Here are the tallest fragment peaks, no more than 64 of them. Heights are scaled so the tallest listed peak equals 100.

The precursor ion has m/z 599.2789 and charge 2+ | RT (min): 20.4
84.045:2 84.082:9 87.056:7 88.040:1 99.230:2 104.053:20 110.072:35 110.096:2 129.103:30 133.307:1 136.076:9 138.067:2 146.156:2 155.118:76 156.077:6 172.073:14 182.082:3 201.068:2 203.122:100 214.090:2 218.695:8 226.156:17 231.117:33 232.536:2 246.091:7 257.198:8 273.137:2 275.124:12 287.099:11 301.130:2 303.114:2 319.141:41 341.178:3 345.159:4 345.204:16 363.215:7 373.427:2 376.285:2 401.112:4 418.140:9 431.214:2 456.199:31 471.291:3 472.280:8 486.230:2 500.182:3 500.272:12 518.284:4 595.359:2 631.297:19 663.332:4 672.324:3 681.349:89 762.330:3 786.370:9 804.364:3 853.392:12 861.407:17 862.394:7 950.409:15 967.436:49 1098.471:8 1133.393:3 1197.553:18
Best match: VMNGDPKHHY - secure, 99%
Mods: none
Formula: C52H76N16O15S
Mass error: +3.0 ppm
Bond coverage: 7 of 9
Protein's organism: Homo sapiens
Neutral mass: 1196.543 Da
Order not shown by the fragments: G4-D5, P6-K7
Assignments:
immonium K-NH3	84.082
immonium N	87.056
immonium D	88.040
immonium M	104.053
immonium H	110.072
immonium Y	136.076
int NG	172.073
y1	182.082
a2	203.122
int PK	226.156
b2	231.117
int MN	246.091
int HH	275.124
int NGD	287.099
y2-H2O	301.130
int MNG	303.114
y2	319.141
y5++	341.178
b3	345.159
int PKH	363.215
int MNGD	418.140
y3	456.199
b5-NH3	500.182
int PKHH	500.272
y5	681.349
y7	853.392
b8-H2O	861.407
b8-NH3	862.394
y8-NH3	950.409
y8	967.436
y9	1098.471
p	1197.553

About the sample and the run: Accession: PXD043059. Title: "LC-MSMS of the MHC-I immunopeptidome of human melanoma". In terms of species, the sample is from Homo sapiens. The spectra come from peptides that were not subjected to protease digestion. Source instrument: orbitrap.